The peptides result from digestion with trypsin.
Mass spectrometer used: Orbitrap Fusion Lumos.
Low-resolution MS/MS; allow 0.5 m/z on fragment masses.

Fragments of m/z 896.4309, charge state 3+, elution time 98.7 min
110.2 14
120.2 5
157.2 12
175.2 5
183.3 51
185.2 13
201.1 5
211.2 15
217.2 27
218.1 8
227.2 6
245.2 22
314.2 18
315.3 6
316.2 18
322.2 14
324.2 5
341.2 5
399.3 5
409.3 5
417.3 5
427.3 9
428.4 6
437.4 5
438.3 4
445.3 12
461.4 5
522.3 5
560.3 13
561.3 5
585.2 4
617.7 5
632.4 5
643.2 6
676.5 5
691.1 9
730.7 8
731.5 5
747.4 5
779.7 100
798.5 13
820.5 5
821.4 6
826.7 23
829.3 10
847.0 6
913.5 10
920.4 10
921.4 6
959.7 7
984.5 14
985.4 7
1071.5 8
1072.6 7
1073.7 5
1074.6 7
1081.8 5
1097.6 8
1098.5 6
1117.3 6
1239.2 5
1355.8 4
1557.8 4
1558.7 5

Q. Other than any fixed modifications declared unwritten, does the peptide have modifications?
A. Yes, this peptide carries carbamidomethylation on C9.

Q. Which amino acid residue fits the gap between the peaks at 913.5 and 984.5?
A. They sit 71.0 apart, and that matches alanine (A) (residue mass 71.0).

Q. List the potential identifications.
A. PIPFAEDTC[Carbamidomethyl]VPPEHLADYIAEFR
P(correct): 0.98

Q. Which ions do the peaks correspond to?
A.
mz,ion
110.2,H immonium
120.2,F immonium
157.2,y(1)-H2O
175.2,y(1)
183.3,a(2)
211.2,b(2)
322.2,y(2)
427.3,a(4)
437.4,b(4)-H2O
522.3,y(4)
730.7,y(12)^2
779.7,y(13)^2
798.5,y(6)
826.7,y(21)^3
829.3,y(14)^2
913.5,y(7)
959.7,y(16)^2
984.5,y(8)
985.4,y(8) 13C
1074.6,b(19)-H2O^2
1081.8,y(18)^2
1097.6,y(9)
1098.5,y(9) 13C
1239.2,y(21)^2
1557.8,y(13)
1558.7,y(13) 13C

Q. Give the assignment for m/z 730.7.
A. m/z 730.7 is labelled y(12)^2, which refers to the last 12 residues (PEHLADYIAEFR), charge 2+.

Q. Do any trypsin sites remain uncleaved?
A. The peptide contains none.